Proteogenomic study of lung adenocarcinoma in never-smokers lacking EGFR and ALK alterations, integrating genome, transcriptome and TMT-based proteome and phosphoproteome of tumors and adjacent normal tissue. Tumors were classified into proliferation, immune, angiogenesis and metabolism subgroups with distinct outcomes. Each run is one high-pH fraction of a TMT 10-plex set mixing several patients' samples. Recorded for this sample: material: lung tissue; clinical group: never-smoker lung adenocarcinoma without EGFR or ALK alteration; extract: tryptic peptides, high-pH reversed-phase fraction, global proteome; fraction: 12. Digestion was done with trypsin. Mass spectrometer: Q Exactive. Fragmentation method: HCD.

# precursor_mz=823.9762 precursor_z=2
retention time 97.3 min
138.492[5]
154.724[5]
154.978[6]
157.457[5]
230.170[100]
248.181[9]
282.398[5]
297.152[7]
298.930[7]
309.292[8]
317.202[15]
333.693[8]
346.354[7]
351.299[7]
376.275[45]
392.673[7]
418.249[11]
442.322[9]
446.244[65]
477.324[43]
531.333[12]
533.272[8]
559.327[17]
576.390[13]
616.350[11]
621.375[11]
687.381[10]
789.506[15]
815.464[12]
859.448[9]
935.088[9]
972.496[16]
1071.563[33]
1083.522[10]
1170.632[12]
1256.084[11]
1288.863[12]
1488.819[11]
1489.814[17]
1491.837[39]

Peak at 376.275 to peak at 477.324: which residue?
Delta = 101.049; match: threonine (T) (residue mass 101.048).

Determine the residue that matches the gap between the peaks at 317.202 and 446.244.
With a residue mass of 129.043, glutamate (E) matches the gap of 129.042.

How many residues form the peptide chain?
Length: 13 residues.

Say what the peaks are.
y1+ (376.275); y2+ (477.324); y3+ (576.390); y6+ (789.506); b1+ (317.202); b2+ (446.244); b3+ (559.327); b4+ (616.350); b5+ (687.381); b9+ (972.496); b10+ (1071.563); b11+ (1170.632); a2+ (418.249); a3+ (531.333); precursor-NH3++ (815.464); whole tag (230.170)

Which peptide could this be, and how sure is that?
(+229.16)-SELGAGNGGVVTK(+229.16)
Estimated confidence: 0.99